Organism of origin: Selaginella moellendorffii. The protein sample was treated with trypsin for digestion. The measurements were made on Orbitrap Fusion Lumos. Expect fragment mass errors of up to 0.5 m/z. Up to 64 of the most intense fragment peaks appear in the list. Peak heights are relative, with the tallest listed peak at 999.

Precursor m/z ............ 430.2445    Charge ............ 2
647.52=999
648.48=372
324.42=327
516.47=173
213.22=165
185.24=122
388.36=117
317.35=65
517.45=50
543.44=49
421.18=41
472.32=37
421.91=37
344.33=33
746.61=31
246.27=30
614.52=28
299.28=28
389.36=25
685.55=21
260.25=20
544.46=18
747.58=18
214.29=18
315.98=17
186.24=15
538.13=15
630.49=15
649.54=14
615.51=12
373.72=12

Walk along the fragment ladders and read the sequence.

Precursor (2+) at m/z 430.2445: neutral mass 858.474 Da.

y ions read from the C-terminal end; the starting point is water plus a proton (19.018):
y2 246.27: +227.25 = a gap, perhaps A + R, or K/Q + V, or L/I + N
y3 317.35: +71.08 = A
y4 388.36: +71.01 = A
y5 516.47: +128.11 = K/Q
y6 647.52: +131.05 = M
y7 746.61: +99.09 = V
Intact peptide (MH+) less the final y ion: 112.87 = L/I

The b-ion series, read from the N-terminus, with a start of 1.007 (one proton):
b2 213.22: +212.21 = a gap, perhaps D + P, or L/I + V
b3 344.33: +131.11 = M
b4 472.32: +127.99 = K/Q
b5 543.44: +71.12 = A
b6 614.52: +71.08 = A
b7 685.55: +71.03 = A
From the last b ion up to MH+ less water: 155.92 = R

For the matched peptide, LVMQAAAR, the calculated mass is 858.475 Da. The steps do not tell L from I or K from Q, so the letters chosen there are not shown by the ladders.

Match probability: 99%
Explained peaks:
185.24  a2
213.22  b2
246.27  y2
299.28  y3-18
317.35  y3
324.42  y6^2+
344.33  b3
388.36  y4
389.36  y4 isotope
472.32  b4
516.47  y5
517.45  y5 isotope
543.44  b5
544.46  b5 isotope
614.52  b6
615.51  b6 isotope
647.52  y6
648.48  y6 isotope
685.55  b7
746.61  y7
747.58  y7 isotope